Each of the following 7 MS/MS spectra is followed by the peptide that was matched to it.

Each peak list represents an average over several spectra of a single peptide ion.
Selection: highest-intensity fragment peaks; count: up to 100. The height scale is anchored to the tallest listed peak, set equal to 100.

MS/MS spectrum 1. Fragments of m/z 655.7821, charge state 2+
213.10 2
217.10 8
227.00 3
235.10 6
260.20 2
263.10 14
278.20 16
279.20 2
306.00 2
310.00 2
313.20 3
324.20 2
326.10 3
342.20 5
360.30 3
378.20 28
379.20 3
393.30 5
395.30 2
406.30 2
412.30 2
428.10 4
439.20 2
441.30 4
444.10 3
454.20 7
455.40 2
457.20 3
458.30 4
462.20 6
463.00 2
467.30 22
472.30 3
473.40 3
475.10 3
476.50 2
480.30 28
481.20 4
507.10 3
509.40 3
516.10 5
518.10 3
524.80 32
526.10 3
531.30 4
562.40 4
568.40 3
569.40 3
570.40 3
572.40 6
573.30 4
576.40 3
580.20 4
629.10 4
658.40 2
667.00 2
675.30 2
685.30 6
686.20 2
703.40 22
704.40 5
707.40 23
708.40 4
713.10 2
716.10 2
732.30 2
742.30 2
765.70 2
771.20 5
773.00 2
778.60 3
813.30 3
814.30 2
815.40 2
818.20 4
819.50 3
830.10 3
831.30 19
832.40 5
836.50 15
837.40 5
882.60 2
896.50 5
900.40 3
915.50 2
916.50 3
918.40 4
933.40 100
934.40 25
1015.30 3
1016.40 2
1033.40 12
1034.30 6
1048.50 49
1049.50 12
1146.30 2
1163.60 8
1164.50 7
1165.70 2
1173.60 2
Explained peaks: 278.20 y2 +MK, 393.30 y3 +D, 480.30 y4 +S, 707.40 y6 +VQ, 836.50 y7 +E, 933.40 y8 +P, 467.30 y8 2+, 1048.50 y9 +D, 524.80 y9 2+, 1163.60 y10 +D, 263.10 b2 +FD, 378.20 b3 +D, 703.40 b6 +PEV, 831.30 b7 +Q, 918.40 b8 +S, 1033.40 b9 +D, 1164.50 b10 +M, 260.20 y2-H2O, 462.20 y4-H2O, 915.50 y8-H2O, 916.50 y8-NH3, 457.20 b4-H2O, 685.30 b6-H2O, 813.30 b7-H2O, 900.40 b8-H2O, 235.10 a2, 675.30 a6, 379.20 b3 iso1, 481.20 y4 iso1, 686.20 b6-H2O iso1, 704.40 b6 iso1, 708.40 y6 iso1, 832.40 b7 iso1, 837.40 y7 iso1, 934.40 y8 iso1, 1034.30 b9 iso1, 1049.50 y9 iso1, 1165.70 b10 iso1
First choice: FDDPEVQSDMK
Confidence in the match: high
Close rivals: none found
Matched intensity: 73%
Cleavages seen: 10 of 10

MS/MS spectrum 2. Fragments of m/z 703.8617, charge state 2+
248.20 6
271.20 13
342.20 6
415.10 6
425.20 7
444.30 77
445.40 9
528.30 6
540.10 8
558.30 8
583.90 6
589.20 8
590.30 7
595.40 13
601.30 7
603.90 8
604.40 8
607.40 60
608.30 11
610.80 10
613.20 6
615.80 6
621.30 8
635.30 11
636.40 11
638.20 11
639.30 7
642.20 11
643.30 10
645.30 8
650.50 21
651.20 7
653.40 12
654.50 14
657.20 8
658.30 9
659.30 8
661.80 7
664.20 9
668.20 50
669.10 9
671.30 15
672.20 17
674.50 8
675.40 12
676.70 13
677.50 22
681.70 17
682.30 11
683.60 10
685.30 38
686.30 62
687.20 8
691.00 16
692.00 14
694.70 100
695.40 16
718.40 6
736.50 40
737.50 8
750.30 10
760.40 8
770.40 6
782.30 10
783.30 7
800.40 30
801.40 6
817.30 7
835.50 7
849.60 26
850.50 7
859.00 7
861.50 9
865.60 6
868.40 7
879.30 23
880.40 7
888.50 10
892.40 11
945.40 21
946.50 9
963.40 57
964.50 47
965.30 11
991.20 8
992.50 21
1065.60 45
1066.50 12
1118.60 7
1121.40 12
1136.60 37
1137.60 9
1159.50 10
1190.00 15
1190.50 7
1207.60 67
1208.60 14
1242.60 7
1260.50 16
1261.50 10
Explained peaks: 248.20 y2 +TK, 444.30 y4 +PV, 607.40 y5 +Y, 736.50 y6 +E, 849.60 y7 +L, 964.50 y8 +D, 1065.60 y9 +T, 1136.60 y10 +A, 1207.60 y11 +A, 604.40 y11 2+, 668.20 y12 2+ +Q, 271.20 b3 +AQA, 342.20 b4 +A, 558.30 b6 +TD, 671.30 b7 +L, 800.40 b8 +E, 963.40 b9 +Y, 1159.50 b11 +PV, 1260.50 b12 +T, 718.40 y6-H2O, 1118.60 y10-H2O, 425.20 b5-H2O, 653.40 b7-H2O, 782.30 b8-H2O, 945.40 b9-H2O, 1242.60 b12-H2O, 694.70 p-H2O 2+, 445.40 y4 iso1, 608.30 y5 iso1, 737.50 y6 iso1, 801.40 b8 iso1, 850.50 y7 iso1, 946.50 b9-H2O iso1, 1066.50 y9 iso1, 1137.60 y10 iso1, 1208.60 y11 iso1, 1261.50 b12 iso1
First choice: AQAATDLEYPVTK
Confidence in the match: high
Close rivals: none found
Matched intensity: 55%
Cleavages seen: 11 of 12

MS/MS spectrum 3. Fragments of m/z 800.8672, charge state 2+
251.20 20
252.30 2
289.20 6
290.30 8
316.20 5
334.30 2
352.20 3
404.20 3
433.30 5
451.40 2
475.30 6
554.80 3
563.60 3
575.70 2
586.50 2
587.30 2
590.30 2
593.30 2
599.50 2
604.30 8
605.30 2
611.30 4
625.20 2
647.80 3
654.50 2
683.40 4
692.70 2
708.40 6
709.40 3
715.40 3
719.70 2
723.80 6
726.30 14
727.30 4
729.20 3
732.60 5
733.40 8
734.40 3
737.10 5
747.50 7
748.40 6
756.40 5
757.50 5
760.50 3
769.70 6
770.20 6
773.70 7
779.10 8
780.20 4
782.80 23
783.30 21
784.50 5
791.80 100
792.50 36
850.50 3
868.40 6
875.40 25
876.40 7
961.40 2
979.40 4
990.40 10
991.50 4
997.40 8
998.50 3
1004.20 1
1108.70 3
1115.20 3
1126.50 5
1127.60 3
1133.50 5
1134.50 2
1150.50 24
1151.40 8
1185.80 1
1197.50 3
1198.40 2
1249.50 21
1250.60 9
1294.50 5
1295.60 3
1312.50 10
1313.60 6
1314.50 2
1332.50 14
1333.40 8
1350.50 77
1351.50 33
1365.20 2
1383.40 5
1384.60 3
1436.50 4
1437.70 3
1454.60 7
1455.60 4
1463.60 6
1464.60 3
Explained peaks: 289.20 y3 +AAK, 404.20 y4 +D, 475.30 y5 +A, 604.30 y6 +E, 733.40 y7 +E, 875.40 y9 +AA, 990.40 y10 +D, 1150.50 y11 +C(cam), 1249.50 y12 +V, 1350.50 y13 +T, 1463.60 y14 +L, 251.20 b2 +HL, 352.20 b3 +T, 611.30 b5 +VC(cam), 726.30 b6 +D, 868.40 b8 +AA, 997.40 b9 +E, 1126.50 b10 +E, 1197.50 b11 +A, 1312.50 b12 +D, 1454.60 b14 +AA, 715.40 y7-H2O, 1133.50 y11-NH3, 1332.50 y13-H2O, 433.30 b4-H2O, 593.30 b5-H2O, 979.40 b9-H2O, 1294.50 b12-H2O, 1436.50 b14-H2O, 791.80 p-H2O 2+, 605.30 y6 iso1, 727.30 b6 iso1, 734.40 y7 iso1, 876.40 y9 iso1, 991.50 y10 iso1, 998.50 b9 iso1, 1127.60 b10 iso1, 1134.50 y11-NH3 iso1, 1151.40 y11 iso1, 1198.40 b11 iso1, 1250.60 y12 iso1, 1295.60 b12-H2O iso1, 1313.60 b12 iso1, 1333.40 y13-H2O iso1, 1351.50 y13 iso1, 1437.70 b14-H2O iso1, 1455.60 b14 iso1, 1464.60 y14 iso1
First choice: HLTVC(cam)DAAEEADAAK
Confidence in the match: high
Close rivals: none found
Matched intensity: 68%
Cleavages seen: 12 of 14

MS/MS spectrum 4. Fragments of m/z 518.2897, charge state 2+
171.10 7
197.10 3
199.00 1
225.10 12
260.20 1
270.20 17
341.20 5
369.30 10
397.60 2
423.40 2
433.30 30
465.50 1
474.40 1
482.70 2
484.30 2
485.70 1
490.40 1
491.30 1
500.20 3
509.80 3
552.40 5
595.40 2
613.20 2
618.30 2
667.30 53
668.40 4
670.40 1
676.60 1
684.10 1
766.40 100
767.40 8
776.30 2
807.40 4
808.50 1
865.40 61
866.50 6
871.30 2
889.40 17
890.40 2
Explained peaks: 423.40 y3 +YLK, 552.40 y4 +E, 667.30 y5 +D, 766.40 y6 +V, 865.40 y7 +V, 433.30 y7 2+, 171.10 b2 +GL, 270.20 b3 +V, 369.30 b4 +V, 484.30 b5 +D, 776.30 b7 +EY, 889.40 b8 +L, 595.40 b6-H2O, 341.20 a4, 668.40 y5 iso1, 767.40 y6 iso1, 866.50 y7 iso1, 890.40 b8 iso1
First choice: GLVVDEYLK
Confidence in the match: high
Close rivals: none found
Matched intensity: 88%
Cleavages seen: 7 of 8

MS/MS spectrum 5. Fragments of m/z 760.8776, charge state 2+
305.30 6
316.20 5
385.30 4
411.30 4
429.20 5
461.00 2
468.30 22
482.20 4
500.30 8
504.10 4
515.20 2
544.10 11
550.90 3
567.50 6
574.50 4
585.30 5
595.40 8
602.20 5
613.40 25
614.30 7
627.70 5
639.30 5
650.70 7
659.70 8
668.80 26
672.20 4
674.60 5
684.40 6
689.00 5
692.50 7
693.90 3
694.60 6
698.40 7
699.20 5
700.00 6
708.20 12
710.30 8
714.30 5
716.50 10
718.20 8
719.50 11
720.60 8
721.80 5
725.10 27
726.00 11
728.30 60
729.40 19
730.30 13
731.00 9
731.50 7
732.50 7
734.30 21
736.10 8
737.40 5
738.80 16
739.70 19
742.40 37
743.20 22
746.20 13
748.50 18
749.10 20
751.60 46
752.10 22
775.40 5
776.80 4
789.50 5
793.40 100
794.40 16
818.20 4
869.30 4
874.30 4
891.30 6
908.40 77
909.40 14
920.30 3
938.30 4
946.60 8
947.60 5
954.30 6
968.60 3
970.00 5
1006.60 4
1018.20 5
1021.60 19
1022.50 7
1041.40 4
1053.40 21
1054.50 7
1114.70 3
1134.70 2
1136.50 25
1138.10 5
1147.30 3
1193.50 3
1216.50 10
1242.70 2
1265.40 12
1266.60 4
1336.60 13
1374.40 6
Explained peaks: 305.30 y3 +GTK, 468.30 y4 +Y, 793.40 y7 +PEV, 908.40 y8 +D, 1021.60 y9 +L, 1136.50 y10 +D, 1336.60 y12 +AE, 668.80 y12 2+, 385.30 b4, 500.30 b5 +D, 613.40 b6 +L, 728.30 b7 +D, 1053.40 b10 +PEV, 1216.50 b11 +Y, 775.40 y7-H2O, 716.50 y13-H2O 2+, 482.20 b5-H2O, 710.30 b7-H2O, 585.30 a6, 751.60 p-H2O 2+, 614.30 b6 iso1, 729.40 b7 iso1, 794.40 y7 iso1, 909.40 y8 iso1, 1022.50 y9 iso1, 1054.50 b10 iso1
First choice: AIAEDLDPEVYGTK
Confidence in the match: high
Close rivals: none found
Matched intensity: 49%
Cleavages seen: 7 of 13

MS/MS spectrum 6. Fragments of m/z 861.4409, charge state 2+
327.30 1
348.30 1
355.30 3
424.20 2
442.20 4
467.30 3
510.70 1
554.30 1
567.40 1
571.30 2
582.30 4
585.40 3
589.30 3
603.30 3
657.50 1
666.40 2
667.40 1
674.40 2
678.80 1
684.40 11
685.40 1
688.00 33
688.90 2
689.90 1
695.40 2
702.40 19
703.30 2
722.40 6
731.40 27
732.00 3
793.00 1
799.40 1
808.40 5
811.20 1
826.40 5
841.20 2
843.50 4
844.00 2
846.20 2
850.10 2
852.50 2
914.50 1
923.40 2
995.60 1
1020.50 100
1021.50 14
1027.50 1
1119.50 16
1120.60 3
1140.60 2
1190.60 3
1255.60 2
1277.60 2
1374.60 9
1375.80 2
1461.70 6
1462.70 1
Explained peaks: 467.30 y3 +YER, 582.30 y4 +D, 695.40 y5 +L, 808.40 y6 +L, 1020.50 y8 +PD, 1119.50 y9 +V, 1190.60 y10 +A, 1374.60 y12 +PS, 688.00 y12 2+, 1461.70 y13 +S, 731.40 y13 2+, 603.30 b6, 702.40 b7 +V, 799.40 b8 +P, 914.50 b9 +D, 1027.50 b10 +L, 1140.60 b11 +L, 722.40 y13-H2O 2+, 585.40 b6-H2O, 684.40 b7-H2O, 674.40 a7, 852.50 p-H2O 2+, 685.40 b7-H2O iso1, 703.30 b7 iso1, 1021.50 y8 iso1, 1120.60 y9 iso1, 1462.70 y13 iso1
First choice: FISPSAVPDLLDYER
Confidence in the match: high
Close rivals: none found
Matched intensity: 83%
Cleavages seen: 10 of 14

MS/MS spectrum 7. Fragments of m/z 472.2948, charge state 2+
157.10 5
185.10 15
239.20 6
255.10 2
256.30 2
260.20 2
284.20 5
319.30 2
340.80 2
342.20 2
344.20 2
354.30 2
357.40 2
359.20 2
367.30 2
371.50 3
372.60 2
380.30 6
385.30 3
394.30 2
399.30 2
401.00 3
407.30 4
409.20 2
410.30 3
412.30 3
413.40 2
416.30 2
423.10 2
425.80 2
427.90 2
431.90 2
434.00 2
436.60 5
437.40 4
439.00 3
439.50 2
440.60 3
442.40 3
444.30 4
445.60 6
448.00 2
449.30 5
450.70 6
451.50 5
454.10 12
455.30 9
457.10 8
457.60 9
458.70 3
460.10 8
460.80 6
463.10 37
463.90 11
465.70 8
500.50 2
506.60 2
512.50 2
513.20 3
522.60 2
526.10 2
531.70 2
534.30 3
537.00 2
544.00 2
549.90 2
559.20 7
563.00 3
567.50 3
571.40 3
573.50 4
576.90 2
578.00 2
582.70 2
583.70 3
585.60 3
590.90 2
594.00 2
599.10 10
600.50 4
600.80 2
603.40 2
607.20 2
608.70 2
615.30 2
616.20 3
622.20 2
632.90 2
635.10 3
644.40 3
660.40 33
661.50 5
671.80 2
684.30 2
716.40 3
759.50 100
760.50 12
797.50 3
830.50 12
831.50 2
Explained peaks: 444.30 y4, 660.40 y6 +TD, 759.50 y7 +V, 830.50 y8 +A, 185.10 b2 +IA, 284.20 b3 +V, 385.30 b4 +T, 571.40 b6 +DA, 684.30 b7 +L, 797.50 b8 +L, 367.30 b4-H2O, 157.10 a2, 463.10 p-H2O 2+, 661.50 y6 iso1, 760.50 y7 iso1, 831.50 y8 iso1
First choice: IAVTDALLK
Confidence in the match: high
Close rivals: none found
Matched intensity: 46%
Cleavages seen: 8 of 8

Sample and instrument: Origin (species): Schizosaccharomyces pombe. The spectra were recorded with CID fragmentation. The fragment scans are low resolution (about ±0.5 m/z).